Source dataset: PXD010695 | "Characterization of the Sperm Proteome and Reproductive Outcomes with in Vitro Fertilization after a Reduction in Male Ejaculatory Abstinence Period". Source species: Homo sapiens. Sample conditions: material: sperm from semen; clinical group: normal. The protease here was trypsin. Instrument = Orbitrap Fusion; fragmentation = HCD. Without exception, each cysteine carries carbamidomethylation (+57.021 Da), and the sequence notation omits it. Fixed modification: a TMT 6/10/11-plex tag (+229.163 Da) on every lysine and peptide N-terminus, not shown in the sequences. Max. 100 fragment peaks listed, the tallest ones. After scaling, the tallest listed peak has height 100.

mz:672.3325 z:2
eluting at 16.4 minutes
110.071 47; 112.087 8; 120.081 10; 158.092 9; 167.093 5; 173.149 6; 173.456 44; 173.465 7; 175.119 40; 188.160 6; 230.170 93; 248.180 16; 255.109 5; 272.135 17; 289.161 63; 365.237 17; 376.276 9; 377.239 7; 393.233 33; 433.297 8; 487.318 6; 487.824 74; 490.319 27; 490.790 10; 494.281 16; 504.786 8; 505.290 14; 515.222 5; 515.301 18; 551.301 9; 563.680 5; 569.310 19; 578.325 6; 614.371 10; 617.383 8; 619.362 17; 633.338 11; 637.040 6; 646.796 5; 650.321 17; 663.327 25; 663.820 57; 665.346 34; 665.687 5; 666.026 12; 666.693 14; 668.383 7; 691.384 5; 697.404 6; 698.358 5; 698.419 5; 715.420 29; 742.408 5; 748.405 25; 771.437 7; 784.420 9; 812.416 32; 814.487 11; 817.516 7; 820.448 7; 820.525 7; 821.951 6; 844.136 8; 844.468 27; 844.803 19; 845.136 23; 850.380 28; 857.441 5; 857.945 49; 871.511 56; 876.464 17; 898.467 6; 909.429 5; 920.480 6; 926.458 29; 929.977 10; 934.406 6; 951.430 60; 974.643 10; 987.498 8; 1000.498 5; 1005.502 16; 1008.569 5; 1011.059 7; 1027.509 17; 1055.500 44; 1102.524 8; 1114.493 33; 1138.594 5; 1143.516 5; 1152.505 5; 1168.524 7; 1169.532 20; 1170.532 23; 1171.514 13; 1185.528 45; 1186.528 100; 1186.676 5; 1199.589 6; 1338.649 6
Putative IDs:
#1 YTGNFNENR	0.99
Error: +2.7 ppm
Intensity explained: 38%
Cleavages seen: 8 of 8
Species: Homo sapiens
Observed mass: 1342.650 Da
Order not shown by the fragments: none
Ions assigned: y1 (175.119) | y2 (289.161) | y7 (850.380) | y8 (951.430) | b1 (393.233) | b2 (494.281) | b3 (551.301) | b4 (665.346) | b5 (812.416) | b6 (926.458) | b7 (1055.500) | y1-NH3 (158.092) | y2-NH3 (272.135) | y4-NH3 (515.222) | y8-NH3 (934.406) | b6-NH3 (909.429) | b8-NH3 (1152.505) | a1 (365.237) | a5 (784.420) | a6 (898.467) | a7 (1027.509) | p-H2O++ (663.327) | p-NH3++ (663.820) | imm. R-NH3 (112.087) | imm. F (120.081) | tag ion (230.170)
Further peaks fit a co-eluting peptide: GVEVTVGHEQEEGGK (3+, m/z 671.70): y1 (376.276) | y2 (433.297) | y3 (490.319) | b3 (515.301) | b4 (614.371) | y4 (619.362) | b5 (715.420) | y5 (748.405) | b6 (814.487) | b7 (871.511) | y6 (876.464) | y7 (1005.502) | b8 (1008.569) | y9 (1199.589)